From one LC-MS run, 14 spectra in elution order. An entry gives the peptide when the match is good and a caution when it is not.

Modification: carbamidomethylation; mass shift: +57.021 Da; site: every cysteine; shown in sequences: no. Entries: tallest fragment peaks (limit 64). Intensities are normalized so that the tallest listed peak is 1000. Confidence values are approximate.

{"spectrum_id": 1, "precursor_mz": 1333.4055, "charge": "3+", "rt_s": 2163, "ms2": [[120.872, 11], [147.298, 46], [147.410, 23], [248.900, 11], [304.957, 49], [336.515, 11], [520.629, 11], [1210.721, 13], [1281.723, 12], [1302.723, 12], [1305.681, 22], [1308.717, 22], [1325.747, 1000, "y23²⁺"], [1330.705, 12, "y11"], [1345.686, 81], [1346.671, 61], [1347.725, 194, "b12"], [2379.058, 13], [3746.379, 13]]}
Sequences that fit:
- QHLDDITAARLLPLHHLPAQLLSIEESLALQREQK via the M+1 peak (weak)

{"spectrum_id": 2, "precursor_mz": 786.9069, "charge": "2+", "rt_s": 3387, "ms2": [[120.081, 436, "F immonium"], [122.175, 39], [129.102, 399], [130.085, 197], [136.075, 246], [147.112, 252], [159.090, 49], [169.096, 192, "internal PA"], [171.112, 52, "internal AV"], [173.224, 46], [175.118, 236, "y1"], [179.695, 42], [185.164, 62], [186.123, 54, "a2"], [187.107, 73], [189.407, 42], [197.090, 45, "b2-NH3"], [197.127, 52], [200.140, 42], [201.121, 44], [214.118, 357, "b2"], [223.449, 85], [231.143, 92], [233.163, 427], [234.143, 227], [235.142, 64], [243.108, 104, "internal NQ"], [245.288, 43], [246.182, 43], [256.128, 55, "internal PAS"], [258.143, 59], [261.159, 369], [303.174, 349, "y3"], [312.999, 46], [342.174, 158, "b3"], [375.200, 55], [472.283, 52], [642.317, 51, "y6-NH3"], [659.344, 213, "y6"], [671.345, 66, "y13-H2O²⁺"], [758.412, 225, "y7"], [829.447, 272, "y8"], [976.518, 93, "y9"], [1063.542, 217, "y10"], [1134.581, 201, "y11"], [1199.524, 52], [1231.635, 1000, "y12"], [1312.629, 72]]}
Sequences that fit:
- VNQPASFAVQLN[Deamidated]GAR (very strong)

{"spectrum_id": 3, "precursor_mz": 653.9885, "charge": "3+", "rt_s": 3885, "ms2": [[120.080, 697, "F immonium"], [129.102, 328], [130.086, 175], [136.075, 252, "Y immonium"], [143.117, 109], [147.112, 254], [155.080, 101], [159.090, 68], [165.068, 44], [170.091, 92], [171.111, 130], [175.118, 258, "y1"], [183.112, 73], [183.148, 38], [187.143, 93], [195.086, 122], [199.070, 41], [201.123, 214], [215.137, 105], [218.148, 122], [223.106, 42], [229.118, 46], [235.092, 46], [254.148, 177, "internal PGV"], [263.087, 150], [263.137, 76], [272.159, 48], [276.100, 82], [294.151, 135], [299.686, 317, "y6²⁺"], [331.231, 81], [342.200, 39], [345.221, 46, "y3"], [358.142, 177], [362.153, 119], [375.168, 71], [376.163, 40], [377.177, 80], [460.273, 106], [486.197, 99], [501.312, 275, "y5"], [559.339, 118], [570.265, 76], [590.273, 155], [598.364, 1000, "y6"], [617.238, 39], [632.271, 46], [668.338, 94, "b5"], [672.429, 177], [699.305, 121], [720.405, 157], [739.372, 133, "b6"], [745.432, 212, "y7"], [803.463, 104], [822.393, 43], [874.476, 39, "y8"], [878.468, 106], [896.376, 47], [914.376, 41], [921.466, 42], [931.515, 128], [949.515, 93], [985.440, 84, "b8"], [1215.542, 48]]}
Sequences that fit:
- KYNYVAMDTEFPGVVAR (very strong)

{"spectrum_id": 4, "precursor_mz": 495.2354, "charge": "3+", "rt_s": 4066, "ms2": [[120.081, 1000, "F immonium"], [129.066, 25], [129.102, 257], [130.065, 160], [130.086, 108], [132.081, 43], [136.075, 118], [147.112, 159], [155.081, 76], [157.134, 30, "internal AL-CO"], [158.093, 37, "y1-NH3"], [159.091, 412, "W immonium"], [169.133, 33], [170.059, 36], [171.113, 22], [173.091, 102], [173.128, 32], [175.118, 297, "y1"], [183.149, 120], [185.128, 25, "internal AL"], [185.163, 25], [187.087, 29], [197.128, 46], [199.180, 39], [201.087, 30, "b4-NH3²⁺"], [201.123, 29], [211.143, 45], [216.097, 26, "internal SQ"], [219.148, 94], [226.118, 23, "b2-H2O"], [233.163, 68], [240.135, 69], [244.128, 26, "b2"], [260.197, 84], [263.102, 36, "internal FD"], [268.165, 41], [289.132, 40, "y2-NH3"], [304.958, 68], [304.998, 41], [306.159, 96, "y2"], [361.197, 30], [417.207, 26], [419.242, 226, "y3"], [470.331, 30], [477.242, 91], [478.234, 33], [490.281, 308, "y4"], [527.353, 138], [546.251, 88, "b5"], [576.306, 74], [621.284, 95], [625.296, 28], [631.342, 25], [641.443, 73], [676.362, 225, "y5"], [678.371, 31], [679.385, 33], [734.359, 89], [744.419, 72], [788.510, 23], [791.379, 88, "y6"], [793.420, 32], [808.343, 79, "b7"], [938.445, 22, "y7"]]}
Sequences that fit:
- KN[Deamidated]SSQFDWALMR (strong)
- KNSSQ[Deamidated]FDWALMR (very weak)
The site of the modification is ambiguous.

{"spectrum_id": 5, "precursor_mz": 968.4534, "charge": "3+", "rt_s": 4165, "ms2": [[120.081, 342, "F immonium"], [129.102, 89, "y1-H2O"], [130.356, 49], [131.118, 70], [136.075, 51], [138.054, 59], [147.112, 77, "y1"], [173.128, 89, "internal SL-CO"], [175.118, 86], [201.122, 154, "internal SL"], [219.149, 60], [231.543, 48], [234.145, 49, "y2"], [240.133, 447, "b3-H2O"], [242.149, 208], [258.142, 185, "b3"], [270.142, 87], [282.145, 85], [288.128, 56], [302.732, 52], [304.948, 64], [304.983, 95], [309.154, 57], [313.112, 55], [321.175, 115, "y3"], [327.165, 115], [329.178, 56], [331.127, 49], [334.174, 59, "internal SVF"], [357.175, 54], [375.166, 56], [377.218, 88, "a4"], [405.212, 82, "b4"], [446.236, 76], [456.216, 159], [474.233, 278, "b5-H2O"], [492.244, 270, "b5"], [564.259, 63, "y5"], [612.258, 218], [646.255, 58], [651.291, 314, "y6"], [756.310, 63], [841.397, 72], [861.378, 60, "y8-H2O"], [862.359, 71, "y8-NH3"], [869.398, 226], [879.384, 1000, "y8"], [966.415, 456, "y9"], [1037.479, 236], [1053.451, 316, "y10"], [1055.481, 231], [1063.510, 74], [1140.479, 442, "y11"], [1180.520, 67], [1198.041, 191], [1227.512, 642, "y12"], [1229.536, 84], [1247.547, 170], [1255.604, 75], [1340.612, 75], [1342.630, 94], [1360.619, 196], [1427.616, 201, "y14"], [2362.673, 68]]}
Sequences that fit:
- ASVFSPP[Oxidation]SSQDSGLVSLSSSSPMSNESSK via the M+1 peak (weak)
- ASVFSP[Oxidation]PSSQDSGLVSLSSSSPMSNESSK via the M+1 peak (weak)
The site of the modification is ambiguous.

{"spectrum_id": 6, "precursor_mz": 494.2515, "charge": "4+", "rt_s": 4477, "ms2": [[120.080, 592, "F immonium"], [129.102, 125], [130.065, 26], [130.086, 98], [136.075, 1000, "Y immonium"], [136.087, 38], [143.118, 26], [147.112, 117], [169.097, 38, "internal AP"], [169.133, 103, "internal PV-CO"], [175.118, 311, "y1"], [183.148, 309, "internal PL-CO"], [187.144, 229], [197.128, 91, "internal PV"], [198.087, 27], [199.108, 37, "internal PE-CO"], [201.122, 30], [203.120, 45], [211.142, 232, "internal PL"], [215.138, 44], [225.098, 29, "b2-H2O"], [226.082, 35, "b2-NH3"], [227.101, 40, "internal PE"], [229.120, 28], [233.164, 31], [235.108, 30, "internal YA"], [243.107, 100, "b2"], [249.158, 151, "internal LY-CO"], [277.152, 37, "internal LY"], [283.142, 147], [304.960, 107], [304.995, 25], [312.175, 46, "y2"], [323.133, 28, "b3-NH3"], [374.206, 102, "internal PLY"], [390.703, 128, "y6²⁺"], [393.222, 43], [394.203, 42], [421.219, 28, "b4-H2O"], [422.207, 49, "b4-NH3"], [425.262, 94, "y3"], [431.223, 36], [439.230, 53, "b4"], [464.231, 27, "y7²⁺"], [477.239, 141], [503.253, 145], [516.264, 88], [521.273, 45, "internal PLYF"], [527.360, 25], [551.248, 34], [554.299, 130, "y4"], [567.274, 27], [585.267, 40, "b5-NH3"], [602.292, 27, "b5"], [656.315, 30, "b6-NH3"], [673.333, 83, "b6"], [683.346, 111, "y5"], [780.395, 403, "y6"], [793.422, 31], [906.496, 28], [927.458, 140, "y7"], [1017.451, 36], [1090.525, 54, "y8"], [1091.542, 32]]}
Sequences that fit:
- QNPVYAPLYFPEELHR via the M+1 peak (very strong)

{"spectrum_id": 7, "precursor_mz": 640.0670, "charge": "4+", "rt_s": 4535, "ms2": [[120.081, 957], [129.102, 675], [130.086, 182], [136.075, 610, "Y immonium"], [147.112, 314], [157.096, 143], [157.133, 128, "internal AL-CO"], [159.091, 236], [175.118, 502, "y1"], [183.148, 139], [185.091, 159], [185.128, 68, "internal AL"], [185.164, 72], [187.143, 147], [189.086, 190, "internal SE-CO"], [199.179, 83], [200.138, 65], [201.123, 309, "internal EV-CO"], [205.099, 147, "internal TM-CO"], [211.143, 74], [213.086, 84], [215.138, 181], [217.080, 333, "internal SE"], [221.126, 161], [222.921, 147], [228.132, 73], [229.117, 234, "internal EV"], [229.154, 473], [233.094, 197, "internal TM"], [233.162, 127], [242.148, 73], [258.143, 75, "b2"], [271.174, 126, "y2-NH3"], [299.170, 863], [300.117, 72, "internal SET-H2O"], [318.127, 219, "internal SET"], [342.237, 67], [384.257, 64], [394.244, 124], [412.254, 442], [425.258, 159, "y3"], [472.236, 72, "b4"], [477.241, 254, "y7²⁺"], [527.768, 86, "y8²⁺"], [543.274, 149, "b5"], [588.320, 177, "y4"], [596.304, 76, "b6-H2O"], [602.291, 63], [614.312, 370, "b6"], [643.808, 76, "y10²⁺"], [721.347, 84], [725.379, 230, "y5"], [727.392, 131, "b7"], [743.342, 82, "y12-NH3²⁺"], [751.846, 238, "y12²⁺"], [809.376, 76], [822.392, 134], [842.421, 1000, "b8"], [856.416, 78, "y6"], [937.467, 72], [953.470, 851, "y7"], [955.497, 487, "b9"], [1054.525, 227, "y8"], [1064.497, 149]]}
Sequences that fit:
- KEVDAALDIVSETMTPMHYHLR via the M+1 peak (very strong)

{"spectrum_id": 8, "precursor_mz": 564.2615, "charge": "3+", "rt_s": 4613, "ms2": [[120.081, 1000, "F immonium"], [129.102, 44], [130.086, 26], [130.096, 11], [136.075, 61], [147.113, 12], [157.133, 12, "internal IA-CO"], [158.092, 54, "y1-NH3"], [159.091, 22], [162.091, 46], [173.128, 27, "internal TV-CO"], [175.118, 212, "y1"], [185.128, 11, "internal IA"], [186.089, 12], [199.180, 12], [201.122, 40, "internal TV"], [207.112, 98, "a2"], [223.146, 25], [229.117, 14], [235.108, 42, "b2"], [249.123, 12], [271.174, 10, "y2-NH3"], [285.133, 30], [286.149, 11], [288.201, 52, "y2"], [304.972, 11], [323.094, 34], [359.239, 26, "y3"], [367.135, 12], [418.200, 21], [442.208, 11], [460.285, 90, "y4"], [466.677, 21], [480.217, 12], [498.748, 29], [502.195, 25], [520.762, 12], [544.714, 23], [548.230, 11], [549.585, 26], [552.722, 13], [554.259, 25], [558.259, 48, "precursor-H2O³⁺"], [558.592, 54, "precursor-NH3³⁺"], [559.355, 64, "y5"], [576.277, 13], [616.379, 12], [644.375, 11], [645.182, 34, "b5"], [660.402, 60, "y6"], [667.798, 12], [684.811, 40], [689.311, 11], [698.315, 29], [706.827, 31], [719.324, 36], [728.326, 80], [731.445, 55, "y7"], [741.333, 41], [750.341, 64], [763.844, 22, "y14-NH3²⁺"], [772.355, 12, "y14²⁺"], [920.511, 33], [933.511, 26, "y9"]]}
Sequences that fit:
- FSNEEIAMATVTALR with a calcium ion in place of two protons (+37.947 Da); the site is not settled (strong)

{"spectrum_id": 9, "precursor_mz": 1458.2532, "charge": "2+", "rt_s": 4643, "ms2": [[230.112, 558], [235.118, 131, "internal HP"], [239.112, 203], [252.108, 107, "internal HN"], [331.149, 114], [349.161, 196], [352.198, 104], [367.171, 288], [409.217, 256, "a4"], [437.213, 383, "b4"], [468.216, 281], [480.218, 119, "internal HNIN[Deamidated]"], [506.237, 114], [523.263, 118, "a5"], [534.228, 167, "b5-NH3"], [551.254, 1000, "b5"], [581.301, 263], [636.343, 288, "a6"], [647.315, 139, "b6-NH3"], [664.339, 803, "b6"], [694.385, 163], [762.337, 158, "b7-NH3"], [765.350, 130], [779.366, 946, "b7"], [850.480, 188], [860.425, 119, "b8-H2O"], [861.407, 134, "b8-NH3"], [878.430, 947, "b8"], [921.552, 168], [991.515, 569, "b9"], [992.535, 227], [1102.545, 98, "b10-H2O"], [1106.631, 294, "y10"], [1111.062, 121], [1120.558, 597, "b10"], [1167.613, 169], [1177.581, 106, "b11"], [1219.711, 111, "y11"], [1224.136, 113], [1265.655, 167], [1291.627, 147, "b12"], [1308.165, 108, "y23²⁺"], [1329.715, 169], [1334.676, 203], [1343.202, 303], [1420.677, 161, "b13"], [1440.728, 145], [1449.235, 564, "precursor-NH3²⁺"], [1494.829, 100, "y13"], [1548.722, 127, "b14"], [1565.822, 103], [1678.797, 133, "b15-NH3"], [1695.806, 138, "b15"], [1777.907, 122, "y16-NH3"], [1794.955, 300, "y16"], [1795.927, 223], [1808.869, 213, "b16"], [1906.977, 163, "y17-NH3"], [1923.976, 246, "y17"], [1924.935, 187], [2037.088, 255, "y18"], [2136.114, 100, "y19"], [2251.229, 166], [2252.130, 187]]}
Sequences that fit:
- LGEHNIN[Deamidated]VLEGNEQFIDAANIIKHPK via the M+1 peak (strong)

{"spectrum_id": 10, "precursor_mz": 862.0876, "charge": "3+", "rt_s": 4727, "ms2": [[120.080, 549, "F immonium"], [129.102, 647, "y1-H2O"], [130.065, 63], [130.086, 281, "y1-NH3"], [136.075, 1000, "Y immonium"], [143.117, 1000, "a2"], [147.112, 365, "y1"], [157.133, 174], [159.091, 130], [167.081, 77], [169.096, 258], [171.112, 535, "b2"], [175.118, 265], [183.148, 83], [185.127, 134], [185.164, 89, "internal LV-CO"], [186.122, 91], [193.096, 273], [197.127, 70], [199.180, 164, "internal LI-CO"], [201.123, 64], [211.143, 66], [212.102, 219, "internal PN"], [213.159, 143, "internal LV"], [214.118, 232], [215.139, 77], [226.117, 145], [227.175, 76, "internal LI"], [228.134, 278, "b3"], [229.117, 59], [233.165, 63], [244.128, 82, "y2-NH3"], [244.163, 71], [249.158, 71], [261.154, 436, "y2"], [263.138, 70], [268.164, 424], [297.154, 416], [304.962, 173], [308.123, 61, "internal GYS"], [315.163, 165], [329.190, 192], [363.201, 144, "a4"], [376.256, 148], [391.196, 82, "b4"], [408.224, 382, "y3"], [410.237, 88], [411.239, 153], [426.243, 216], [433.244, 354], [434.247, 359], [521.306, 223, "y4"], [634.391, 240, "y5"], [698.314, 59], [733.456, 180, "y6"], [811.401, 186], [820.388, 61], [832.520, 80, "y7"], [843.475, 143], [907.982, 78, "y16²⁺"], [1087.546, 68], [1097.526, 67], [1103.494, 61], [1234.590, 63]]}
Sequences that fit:
- AVGYSCMPNNKDEDGLVVLIFNK via the M+1 peak (very strong)

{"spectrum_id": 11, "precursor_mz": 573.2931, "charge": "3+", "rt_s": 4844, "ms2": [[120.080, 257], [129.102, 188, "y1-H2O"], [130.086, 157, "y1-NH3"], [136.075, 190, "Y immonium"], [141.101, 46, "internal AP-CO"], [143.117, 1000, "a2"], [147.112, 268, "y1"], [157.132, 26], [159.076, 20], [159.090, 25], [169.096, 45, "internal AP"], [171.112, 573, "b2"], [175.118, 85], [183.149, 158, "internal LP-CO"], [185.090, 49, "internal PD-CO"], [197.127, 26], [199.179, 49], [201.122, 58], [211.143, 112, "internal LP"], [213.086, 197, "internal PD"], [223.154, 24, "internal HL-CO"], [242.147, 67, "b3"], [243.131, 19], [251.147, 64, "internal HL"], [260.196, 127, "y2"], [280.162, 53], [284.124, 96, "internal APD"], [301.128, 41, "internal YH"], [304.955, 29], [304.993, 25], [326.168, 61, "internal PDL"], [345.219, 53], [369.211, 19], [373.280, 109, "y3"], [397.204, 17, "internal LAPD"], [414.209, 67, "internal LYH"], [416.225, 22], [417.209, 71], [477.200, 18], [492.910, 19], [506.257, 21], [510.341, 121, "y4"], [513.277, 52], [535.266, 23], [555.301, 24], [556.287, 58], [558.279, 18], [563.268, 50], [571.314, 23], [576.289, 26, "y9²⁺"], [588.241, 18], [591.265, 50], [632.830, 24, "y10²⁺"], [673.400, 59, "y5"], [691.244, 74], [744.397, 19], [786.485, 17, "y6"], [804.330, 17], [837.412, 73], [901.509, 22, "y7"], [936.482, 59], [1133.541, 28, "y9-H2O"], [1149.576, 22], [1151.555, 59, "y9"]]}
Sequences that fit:
- GLAPDLPEDLYHLIK with an aluminium ion in place of three protons (+23.958 Da) (unlocalised) (strong)

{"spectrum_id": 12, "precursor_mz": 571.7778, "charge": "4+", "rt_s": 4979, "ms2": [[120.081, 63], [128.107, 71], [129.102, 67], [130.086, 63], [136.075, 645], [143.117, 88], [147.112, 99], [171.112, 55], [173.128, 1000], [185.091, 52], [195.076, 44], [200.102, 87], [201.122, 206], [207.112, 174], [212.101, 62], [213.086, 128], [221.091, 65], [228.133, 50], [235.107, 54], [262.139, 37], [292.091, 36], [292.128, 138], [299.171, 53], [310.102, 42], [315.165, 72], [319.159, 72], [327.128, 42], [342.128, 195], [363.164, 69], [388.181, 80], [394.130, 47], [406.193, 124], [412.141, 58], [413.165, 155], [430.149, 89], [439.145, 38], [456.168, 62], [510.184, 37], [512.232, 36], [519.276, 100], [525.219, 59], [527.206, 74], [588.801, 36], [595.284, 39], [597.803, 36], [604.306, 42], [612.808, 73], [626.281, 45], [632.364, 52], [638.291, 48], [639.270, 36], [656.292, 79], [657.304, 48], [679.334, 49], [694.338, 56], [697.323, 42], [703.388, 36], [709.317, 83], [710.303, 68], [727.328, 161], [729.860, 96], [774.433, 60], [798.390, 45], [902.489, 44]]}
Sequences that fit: unknown

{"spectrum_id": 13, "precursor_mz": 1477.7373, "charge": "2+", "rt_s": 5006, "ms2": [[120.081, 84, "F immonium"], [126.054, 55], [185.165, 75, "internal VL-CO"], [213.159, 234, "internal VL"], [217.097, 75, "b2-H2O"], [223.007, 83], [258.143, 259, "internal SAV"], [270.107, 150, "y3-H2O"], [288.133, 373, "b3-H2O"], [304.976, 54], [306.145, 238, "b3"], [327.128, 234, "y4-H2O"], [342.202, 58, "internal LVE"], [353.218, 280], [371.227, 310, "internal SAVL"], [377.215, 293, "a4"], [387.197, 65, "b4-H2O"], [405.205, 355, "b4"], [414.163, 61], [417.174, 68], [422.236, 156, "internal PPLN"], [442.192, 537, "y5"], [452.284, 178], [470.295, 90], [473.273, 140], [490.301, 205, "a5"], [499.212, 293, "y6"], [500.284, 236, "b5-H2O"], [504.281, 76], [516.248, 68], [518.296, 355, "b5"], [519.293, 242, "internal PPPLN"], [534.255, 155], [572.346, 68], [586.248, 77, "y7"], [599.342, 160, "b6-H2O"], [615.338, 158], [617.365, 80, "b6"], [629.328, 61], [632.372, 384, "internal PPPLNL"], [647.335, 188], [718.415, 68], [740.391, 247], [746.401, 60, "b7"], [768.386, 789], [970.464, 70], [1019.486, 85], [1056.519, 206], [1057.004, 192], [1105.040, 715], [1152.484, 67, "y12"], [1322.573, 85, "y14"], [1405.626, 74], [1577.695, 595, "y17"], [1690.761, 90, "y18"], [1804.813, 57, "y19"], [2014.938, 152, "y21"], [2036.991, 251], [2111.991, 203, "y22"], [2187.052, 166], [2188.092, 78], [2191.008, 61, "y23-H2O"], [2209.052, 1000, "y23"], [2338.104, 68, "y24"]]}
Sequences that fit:
- FSAVLVEPPPLNLPSAGLSSQELSGPGDGP with a sodium ion in place of a proton (+21.982 Da); the site is not settled (weak)

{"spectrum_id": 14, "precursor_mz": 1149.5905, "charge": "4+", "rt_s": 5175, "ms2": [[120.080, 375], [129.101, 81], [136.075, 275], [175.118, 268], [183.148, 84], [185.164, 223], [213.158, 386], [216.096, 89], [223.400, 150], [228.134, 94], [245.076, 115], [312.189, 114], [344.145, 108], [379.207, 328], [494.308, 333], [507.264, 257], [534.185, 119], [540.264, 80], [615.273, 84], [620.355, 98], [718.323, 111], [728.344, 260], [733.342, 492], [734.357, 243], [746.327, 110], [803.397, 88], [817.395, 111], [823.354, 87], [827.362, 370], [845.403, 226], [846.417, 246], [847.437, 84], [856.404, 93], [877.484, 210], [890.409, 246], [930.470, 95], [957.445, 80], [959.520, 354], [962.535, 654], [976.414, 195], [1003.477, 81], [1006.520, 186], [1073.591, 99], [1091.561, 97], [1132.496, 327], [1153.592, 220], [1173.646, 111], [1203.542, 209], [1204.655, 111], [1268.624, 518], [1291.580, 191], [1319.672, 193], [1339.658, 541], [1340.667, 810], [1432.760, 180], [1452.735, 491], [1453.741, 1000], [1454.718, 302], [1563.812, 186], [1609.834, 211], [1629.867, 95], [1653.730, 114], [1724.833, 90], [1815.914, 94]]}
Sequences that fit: no confident match

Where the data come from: Biological source: Mus musculus. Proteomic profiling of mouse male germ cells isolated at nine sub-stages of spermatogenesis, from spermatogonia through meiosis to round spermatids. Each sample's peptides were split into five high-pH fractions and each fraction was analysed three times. Experimental condition: material: male germ cells; fraction: fraction 3. Proteolysis: trypsin. Precursors were fragmented using HCD; instrument: Q Exactive HF.